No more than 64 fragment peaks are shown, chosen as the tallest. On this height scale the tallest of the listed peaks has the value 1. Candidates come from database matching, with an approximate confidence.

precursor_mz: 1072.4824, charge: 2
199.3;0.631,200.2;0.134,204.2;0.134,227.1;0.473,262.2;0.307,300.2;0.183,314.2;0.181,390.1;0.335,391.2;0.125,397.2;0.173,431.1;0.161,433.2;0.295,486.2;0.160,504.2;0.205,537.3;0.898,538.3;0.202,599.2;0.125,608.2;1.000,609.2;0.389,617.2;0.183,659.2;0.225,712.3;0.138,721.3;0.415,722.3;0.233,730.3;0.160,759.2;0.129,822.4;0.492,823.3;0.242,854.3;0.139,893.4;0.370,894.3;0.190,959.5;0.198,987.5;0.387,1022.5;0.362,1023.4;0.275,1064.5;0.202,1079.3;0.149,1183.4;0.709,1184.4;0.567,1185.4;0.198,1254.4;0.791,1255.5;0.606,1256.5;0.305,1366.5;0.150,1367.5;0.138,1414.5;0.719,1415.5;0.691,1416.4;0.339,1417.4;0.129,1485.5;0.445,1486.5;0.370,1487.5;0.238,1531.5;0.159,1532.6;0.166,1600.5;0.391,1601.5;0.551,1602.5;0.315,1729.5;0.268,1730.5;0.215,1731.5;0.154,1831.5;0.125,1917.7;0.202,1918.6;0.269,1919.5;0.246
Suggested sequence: LISTEDAC[Carbamidomethyl]AC[Carbamidomethyl]EATLAFQ[Deamidated]DK (prob. 80%)
Measured neutral mass: 2142.950 Da
Peaks accounted for:
1254.4	y11
1414.5	y12
1183.4	y10
1415.5	y12 M+1
1255.5	y11 M+1
1184.4	y10 M+1
227.1	b2
1485.5	y13
1600.5	y14
1486.5	y13 M+1
262.2	y2
1023.4	y9
1918.6	y17 M+1
1729.5	y15
823.3	y7
659.2	b6
1730.5	y15 M+1
1917.7	y17
959.5	y17^2
894.3	y8
314.2	b3
397.2	b4-H2O
730.3	b7
712.3	b7-H2O

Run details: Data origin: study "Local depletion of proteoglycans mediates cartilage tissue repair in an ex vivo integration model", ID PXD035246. This one is from Sus scrofa domesticus. Sample details: material: articular cartilage explant; medium: SILAC DMEM with 10% dialyzed FBS, heavy arginine and lysine. Digestion: trypsin. Spectra from Orbitrap Fusion Lumos, fragmentation method HCD. Fragments were measured at unit resolution, so match them within 0.5 m/z.